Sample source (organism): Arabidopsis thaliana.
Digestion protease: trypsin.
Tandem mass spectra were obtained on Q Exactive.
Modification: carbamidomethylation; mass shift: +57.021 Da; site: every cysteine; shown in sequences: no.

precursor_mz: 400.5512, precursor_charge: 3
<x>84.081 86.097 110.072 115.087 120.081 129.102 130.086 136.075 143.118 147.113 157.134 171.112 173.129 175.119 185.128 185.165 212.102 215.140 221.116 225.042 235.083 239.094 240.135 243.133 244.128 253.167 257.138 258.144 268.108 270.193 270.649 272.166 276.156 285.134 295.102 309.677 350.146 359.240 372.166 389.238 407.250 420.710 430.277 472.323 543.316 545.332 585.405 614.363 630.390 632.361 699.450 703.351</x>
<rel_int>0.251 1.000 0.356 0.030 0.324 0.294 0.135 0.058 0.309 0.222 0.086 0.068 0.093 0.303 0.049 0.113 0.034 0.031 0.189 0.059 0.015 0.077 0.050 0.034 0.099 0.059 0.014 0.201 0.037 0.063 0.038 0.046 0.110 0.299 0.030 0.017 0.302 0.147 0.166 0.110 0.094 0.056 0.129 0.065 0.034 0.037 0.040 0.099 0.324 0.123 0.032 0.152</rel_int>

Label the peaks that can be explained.
y1 +K	147.113
y2 +E	276.156
y3 +I	389.238
y5 +GV	545.332
y6 +S	632.361
b2 +FH	285.134
b3 +S	372.166
y1-H2O	129.102
y1-NH3	130.086
y2-H2O	258.144
a2	257.138
internal IE-CO	215.140
internal IE	243.133
internal VSG	244.128
K-NH3 immonium	84.081
L/I immonium	86.097
H immonium	110.072
F immonium	120.081

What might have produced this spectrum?
FHSPVSGVIEK
Estimated probability: 99%

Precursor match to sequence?
The calculated m/z comes out at 400.5522, for an error of -2.4 ppm.